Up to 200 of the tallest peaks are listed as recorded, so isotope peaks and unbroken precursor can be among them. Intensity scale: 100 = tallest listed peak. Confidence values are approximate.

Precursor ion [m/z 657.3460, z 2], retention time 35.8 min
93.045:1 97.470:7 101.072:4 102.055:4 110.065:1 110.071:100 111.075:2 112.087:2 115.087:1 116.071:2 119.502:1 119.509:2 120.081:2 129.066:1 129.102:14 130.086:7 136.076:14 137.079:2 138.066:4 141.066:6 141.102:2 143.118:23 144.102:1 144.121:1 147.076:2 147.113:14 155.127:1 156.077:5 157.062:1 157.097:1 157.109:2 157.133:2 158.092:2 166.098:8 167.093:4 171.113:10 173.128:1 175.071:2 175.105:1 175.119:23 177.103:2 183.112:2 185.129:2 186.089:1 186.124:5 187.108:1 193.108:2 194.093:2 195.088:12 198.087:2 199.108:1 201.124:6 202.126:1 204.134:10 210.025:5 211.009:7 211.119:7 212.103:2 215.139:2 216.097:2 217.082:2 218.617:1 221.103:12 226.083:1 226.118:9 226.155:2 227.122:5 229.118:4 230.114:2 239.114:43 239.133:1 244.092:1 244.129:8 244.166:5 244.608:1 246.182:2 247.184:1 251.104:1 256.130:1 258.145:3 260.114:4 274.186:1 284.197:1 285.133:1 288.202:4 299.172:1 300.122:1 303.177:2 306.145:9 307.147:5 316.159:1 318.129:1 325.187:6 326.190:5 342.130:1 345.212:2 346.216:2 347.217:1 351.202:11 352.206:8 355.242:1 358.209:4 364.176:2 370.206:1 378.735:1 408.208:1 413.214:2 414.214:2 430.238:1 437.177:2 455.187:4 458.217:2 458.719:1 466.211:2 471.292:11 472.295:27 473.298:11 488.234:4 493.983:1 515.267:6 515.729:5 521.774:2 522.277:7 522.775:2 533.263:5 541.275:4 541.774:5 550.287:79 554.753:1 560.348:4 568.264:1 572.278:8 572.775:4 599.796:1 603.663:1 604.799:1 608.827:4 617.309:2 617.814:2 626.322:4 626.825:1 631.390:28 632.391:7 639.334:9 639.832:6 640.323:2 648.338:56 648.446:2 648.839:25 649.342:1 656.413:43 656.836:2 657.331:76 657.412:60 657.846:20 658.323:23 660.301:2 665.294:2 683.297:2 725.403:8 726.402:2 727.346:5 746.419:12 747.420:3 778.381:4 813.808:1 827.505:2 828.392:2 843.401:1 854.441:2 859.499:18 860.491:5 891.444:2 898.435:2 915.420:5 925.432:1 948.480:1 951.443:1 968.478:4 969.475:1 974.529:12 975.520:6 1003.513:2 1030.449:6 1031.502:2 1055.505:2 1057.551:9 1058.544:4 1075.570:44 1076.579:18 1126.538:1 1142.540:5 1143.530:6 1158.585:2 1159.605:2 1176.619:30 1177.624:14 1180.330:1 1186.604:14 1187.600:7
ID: HTTDLDASK(cam)IR
ID confidence: 0.75
Other contenders: another sequence or form - 0.25
Peak annotations:
175.12  y1
288.20  y2
560.35  y4
631.39  y5
746.42  y6
859.50  y7
974.53  y8
1075.57  y9
1176.62  y10
239.11  b2
455.19  b4
568.26  b5
683.30  b6
157.11  y1-H2O
158.09  y1-NH3
1057.55  y9-H2O
1159.61  y10-NH3
221.10  b2-H2O
437.18  b4-H2O
665.29  b6-H2O
211.12  a2
648.34  parent-H2O^2+
201.12  internal DL-CO
217.08  internal TD
229.12  internal DL
318.13  internal TTD
110.07  imm. H
112.09  imm. R-NH3
111.08  imm. H isotope
202.13  internal DL-CO isotope
632.39  y5 isotope
648.84  parent-H2O^2+ isotope
649.34  parent-H2O^2+ 2nd isotope
747.42  y6 isotope
1076.58  y9 isotope
1177.62  y10 isotope

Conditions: Material from Mus musculus was analysed. Experimental condition: genotype: wild type. Protease: trypsin. Precursors were fragmented using HCD; instrument: Q Exactive Plus.